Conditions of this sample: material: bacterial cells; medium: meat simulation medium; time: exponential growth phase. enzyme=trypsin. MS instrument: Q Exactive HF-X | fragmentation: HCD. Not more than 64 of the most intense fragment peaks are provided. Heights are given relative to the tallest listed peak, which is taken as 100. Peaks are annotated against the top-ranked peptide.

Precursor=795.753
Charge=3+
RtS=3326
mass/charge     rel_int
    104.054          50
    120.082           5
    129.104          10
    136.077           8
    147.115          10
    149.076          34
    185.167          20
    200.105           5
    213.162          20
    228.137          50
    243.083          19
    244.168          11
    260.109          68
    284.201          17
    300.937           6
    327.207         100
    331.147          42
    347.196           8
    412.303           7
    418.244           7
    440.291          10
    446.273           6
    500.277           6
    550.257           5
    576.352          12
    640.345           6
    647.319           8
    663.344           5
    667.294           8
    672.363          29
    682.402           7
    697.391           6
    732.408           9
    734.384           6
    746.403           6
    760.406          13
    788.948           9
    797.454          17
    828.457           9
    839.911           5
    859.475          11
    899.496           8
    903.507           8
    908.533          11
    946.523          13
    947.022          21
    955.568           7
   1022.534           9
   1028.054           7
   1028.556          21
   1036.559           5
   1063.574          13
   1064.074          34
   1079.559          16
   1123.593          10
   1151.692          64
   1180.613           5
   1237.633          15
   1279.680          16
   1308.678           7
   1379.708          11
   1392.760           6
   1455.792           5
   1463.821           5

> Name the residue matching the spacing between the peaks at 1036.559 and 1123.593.
The distance between the peaks is 87.034, which fits the residue mass of serine (S), 87.032.

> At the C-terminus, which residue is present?
Lysine (K).

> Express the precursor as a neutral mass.
By the relation M = (m/z − 1.00728) × 3, M is 2384.237 Da.

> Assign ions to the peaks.
147.115: y1 +K
347.196: y3 +AE
672.363: y6 +PEV
828.457: y8 +GV
899.496: y9 +A
1036.559: y10 +H
1123.593: y11 +S
1279.680: y13 +GV
640.345: y13^2+
1392.760: y14 +I
732.408: y15^2+ +A
788.948: y16^2+ +L
946.523: y19^2+ +SDI
1028.054: y20^2+ +Y
1063.574: y21^2+ +A
260.109: b2 +MQ
331.147: b3 +A
129.104: y1-18
243.083: b2-17
228.137: int. AGV
104.054: imm M
136.077: imm Y
947.022: y19^2+ isotope

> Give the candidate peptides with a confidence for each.
1. MQAYSDILAIGVSHAGVPEVAEK (prob. 99%)
Apparently also in the isolation window: IVAAGTGYVLNDGSVR, charge 2, m/z 796.44; its peaks: b2 213.162, b3 284.201, y4 418.244, y6 647.319, y7 760.406, y8 859.475, y9 1022.534, y10 1079.559, y11 1180.613, y12 1237.633, y13 1308.678, y14 1379.708